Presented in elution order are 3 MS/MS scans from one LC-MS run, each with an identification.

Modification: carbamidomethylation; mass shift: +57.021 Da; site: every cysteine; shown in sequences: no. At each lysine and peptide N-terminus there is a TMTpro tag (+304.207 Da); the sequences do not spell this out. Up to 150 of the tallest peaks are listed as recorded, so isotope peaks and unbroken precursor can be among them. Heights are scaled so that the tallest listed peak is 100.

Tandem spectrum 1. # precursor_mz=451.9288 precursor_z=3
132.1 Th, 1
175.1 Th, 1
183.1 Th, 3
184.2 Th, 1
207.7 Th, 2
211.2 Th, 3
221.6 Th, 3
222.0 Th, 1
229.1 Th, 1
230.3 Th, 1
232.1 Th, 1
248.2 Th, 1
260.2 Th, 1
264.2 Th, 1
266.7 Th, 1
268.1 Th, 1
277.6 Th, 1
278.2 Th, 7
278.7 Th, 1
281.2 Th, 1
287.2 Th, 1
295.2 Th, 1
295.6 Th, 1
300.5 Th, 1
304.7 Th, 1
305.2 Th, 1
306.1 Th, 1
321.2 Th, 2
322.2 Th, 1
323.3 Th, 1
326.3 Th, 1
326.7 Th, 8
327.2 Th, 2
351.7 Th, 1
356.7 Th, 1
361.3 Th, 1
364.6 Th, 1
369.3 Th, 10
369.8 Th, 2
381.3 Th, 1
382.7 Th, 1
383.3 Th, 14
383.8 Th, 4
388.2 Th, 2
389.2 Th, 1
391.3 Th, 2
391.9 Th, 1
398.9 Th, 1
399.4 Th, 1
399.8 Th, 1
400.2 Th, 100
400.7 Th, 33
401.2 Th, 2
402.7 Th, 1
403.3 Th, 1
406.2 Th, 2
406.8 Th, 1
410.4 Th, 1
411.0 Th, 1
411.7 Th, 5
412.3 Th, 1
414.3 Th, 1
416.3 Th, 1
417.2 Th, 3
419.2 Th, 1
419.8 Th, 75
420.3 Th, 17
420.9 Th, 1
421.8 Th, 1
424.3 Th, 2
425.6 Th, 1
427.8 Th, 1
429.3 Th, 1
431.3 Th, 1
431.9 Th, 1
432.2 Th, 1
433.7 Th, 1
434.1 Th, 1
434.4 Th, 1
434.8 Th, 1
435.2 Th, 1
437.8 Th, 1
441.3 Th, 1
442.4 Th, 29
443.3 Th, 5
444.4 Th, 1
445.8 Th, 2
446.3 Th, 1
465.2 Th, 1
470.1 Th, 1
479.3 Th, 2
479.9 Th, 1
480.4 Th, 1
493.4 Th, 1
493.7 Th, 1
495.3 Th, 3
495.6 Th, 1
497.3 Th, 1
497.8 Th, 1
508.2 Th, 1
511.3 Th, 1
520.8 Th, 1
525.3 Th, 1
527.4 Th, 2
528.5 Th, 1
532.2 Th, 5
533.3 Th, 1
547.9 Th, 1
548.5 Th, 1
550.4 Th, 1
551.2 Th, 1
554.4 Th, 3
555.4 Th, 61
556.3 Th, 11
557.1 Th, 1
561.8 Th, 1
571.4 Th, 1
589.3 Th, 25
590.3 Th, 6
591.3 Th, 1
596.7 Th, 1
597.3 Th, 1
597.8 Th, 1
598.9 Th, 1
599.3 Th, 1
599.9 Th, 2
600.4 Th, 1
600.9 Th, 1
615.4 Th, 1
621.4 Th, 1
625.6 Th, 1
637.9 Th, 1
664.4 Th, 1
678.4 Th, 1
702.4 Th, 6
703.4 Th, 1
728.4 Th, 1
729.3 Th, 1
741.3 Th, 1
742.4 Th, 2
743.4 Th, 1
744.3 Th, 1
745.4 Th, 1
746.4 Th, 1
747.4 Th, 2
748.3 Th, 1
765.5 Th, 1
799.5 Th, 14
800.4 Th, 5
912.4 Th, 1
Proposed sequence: HLPIGYHGR
Match probability: 0.99
Other contenders: none close
Chemical formula: C56[13C]7H97N17[15N]2O14 | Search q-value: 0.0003
Assignments: [(400.2, "y7++"), (555.4, "b2"), (442.4, "b1"), (589.3, "y5"), (799.5, "y7"), (383.3, "b4++"), (556.3, "b2 isotope"), (369.3, "y3"), (326.7, "b3++"), (278.2, "b2++"), (702.4, "y6"), (443.3, "b1 isotope"), (800.4, "y7 isotope"), (411.7, "b5++"), (532.2, "y4"), (221.6, "b1++"), (391.3, "y7-H2O++"), (703.4, "y6 isotope"), (533.3, "y4 isotope")]

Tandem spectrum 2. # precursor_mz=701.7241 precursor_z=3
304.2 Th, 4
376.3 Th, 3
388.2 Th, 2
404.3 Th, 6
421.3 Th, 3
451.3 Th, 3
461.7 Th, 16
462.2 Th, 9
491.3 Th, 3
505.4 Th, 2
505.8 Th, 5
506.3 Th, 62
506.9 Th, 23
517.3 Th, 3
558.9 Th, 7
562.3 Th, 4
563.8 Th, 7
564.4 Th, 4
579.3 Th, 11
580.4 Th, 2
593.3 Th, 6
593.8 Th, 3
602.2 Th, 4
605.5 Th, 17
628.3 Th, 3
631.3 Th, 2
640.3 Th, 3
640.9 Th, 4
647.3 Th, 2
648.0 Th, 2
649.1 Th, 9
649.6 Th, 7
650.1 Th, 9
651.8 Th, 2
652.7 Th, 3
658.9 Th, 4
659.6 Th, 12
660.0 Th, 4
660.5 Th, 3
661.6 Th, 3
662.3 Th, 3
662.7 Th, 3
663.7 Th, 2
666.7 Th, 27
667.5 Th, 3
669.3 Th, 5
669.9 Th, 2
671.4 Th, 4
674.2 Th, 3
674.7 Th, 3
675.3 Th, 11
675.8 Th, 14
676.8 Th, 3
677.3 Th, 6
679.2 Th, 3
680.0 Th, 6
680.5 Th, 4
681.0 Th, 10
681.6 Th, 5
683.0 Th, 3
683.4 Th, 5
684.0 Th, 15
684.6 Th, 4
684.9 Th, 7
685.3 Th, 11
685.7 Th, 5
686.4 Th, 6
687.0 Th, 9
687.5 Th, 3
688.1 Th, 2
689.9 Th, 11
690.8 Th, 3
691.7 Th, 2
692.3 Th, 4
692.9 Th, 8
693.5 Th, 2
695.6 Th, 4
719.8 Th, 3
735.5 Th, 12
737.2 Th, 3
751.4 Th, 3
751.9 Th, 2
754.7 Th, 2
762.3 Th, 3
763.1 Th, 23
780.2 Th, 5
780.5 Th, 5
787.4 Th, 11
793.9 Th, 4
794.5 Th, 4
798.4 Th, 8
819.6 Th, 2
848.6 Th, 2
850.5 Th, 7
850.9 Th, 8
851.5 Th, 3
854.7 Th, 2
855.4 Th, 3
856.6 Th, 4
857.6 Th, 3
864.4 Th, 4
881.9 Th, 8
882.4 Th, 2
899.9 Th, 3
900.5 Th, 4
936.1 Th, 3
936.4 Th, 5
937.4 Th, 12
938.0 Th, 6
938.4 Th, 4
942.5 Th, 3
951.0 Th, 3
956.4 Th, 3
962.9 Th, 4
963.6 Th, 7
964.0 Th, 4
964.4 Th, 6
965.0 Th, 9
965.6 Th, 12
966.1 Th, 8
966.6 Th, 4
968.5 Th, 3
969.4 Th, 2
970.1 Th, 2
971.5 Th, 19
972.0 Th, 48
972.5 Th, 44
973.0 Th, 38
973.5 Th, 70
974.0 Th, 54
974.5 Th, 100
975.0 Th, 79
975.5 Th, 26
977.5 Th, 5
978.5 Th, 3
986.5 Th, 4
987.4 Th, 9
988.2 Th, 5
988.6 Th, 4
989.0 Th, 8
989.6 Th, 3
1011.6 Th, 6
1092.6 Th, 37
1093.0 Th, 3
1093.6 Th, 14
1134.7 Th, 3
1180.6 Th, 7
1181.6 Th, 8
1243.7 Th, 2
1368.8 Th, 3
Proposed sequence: VTTEIEDKPYGSR
Match probability: 0.90
Other contenders: none close
Chemical formula: C80[13C]14H153N19[15N]4O30 | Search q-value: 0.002
Assignments: [(506.3, "y6++"), (1092.6, "b7"), (763.1, "b8++"), (735.5, "b4"), (579.3, "y5"), (685.3, "y9++"), (965.0, "b12++"), (850.9, "y12++"), (1011.6, "y6"), (404.3, "b1"), (977.5, "b6"), (1368.8, "y9"), (978.5, "b6 isotope"), (505.4, "b2"), (848.6, "b5"), (580.4, "y5 isotope")]

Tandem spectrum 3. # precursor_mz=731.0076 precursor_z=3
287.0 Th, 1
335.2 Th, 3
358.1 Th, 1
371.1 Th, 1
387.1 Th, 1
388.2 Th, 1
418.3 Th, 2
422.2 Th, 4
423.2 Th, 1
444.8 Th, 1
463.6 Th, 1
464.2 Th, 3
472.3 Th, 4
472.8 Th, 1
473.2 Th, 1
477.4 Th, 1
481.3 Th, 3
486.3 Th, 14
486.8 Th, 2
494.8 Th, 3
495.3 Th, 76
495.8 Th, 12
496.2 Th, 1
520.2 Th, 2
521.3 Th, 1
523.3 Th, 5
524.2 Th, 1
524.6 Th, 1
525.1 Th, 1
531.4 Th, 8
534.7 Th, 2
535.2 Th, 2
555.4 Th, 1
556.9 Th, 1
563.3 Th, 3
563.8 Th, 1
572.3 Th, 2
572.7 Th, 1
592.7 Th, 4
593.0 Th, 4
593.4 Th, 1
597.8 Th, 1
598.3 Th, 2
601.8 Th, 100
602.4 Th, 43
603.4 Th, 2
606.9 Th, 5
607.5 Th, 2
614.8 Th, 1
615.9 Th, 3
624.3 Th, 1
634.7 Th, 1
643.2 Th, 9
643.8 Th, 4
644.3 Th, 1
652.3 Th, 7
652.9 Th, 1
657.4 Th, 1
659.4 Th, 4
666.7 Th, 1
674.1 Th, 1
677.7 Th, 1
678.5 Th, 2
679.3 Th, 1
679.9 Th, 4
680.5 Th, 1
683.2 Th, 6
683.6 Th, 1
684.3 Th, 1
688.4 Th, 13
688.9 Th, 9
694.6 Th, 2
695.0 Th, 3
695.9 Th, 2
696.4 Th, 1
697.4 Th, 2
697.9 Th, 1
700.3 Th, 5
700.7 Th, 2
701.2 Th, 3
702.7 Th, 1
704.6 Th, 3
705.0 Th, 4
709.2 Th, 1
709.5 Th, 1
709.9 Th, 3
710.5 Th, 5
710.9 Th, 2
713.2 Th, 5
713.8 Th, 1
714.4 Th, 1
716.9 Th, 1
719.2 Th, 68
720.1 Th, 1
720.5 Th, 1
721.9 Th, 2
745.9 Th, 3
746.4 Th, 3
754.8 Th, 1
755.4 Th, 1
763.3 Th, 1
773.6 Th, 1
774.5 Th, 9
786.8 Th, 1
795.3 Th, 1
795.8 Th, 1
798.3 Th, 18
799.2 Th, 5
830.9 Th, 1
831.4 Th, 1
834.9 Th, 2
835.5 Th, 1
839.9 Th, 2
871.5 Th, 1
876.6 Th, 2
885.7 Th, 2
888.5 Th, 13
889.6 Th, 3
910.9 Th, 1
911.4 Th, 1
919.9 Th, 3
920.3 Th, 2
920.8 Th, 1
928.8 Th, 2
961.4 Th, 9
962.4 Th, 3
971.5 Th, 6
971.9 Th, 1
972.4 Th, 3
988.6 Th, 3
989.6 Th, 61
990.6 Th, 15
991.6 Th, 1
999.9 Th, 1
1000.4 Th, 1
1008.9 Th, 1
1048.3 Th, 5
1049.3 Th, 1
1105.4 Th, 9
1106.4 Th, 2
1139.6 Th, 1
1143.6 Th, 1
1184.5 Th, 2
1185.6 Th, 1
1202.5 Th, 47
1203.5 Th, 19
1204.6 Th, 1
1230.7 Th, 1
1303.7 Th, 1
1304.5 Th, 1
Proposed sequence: LLAGDNTPGSYDCTSCR
Match probability: 0.99
Other contenders: none close
Chemical formula: C83[13C]7H144N24[15N]2O33S2 | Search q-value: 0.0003
Assignments: [(601.8, "y10++"), (495.3, "b7++"), (989.6, "b7"), (1202.5, "y10"), (1203.5, "y10 isotope"), (798.3, "y6"), (990.6, "b7 isotope"), (888.5, "b6"), (688.4, "b11-H2O++"), (961.4, "y7"), (643.2, "y11-H2O++"), (1105.4, "y9"), (774.5, "b5"), (531.4, "b2"), (652.3, "y11++"), (683.2, "y5"), (523.3, "y4"), (799.2, "y6 isotope"), (1048.3, "y8"), (606.9, "b10-H2O++"), (422.2, "y3"), (335.2, "y2"), (962.4, "y7 isotope"), (481.3, "y7++"), (889.6, "b6 isotope"), (563.3, "b9-H2O++"), (615.9, "b10++"), (745.9, "b12-H2O++"), (418.3, "b1"), (697.4, "b11++"), (1106.4, "y9 isotope"), (1049.3, "y8 isotope"), (423.2, "y3 isotope"), (524.2, "y4 isotope")]

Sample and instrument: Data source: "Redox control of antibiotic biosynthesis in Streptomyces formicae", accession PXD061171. Organism(s): Streptomyces formicae. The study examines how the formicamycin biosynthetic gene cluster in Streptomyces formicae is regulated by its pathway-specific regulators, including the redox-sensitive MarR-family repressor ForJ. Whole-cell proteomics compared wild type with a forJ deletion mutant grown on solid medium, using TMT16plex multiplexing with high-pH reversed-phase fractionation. Sample details: material: whole-cell biomass; medium: SFM agar; time: 5 days growth. Protease: trypsin. Instrument = Orbitrap Eclipse; fragmentation = CID. Expect fragment mass errors of up to 0.5 m/z.